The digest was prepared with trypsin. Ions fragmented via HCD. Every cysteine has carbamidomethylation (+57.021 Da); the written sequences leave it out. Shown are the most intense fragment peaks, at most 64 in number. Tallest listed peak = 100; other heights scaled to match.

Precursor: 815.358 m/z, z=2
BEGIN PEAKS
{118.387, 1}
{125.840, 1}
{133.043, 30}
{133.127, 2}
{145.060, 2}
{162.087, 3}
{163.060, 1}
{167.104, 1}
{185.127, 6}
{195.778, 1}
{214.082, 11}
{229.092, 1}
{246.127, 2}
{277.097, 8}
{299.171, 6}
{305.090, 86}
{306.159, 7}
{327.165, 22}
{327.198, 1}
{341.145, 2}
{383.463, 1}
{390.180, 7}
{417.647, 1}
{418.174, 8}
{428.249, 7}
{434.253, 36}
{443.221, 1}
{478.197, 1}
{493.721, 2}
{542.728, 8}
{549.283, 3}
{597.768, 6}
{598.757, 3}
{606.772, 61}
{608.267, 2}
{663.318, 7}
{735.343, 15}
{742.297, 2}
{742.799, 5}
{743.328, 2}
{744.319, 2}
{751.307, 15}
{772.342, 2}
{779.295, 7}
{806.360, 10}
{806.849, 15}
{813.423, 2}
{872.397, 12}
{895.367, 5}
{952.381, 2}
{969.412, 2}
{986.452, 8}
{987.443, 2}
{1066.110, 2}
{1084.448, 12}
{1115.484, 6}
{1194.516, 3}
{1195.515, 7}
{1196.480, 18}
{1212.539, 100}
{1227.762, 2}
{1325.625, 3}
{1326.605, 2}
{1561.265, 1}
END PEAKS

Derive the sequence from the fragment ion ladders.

The precursor, m/z 815.358 with charge state 2+, has neutral mass 1628.701 Da.

y series from the C-terminal end, starting value H2O + H+ (19.018):
y? 434.253: +415.235 = residues not identified by this step
y? 549.283: +115.030 = D
y? 735.343: +186.060 = a gap, perhaps W, or A + D, or E + G
y? 872.397: +137.054 = H
y? 986.452: +114.055 = N
y? 1115.484: +129.032 = E
y? 1212.539: +97.055 = P
y? 1325.625: +113.086 = L/I
MH+ exceeds the last y ion by 304.08, corresponding to residues not identified by this step

The b-ion series, read from the N-terminus, with a start of 1.007 (one proton):
b2 145.060: +144.053 = a gap, perhaps G + S
b3 305.090: +160.030 = C(+57.02)
b4 418.174: +113.084 = L/I
b? 895.367: +477.193 = residues not identified by this step
b? 952.381: +57.014 = G

b 952.381 plus y 549.283 differs from the neutral mass plus two protons by 129.05 = E

What the steps support is {144.053}CLPENHGED{415.235}; they leave the rest open. L stands for leucine or isoleucine, which have the same mass.

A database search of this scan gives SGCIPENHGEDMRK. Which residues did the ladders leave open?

- SG: calculated 144.053, observed 144.053
- MRK: calculated 415.237, observed 415.235
Its calculated mass is 1628.704 Da, and the precursor gives 1628.701.

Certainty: firm
What each peak is:
* 133.043 = immonium C(cam)
* 145.060 = b2
* 277.097 = a3
* 305.090 = b3
* 341.145 = int(PEN)
* 390.180 = a4
* 418.174 = b4
* 434.253 = y3
* 493.721 = y8++
* 549.283 = y4
* 597.768 = y10-H2O++
* 606.772 = y10++
* 663.318 = y11++
* 735.343 = y6
* 742.297 = b13++
* 743.328 = y12++
* 806.360 = parent-H2O++
* 806.849 = parent-NH3++
* 872.397 = y7
* 895.367 = b8
* 952.381 = b9
* 969.412 = y8-NH3
* 986.452 = y8
* 1115.484 = y9
* 1194.516 = y10-H2O
* 1195.515 = y10-NH3
* 1212.539 = y10
* 1325.625 = y11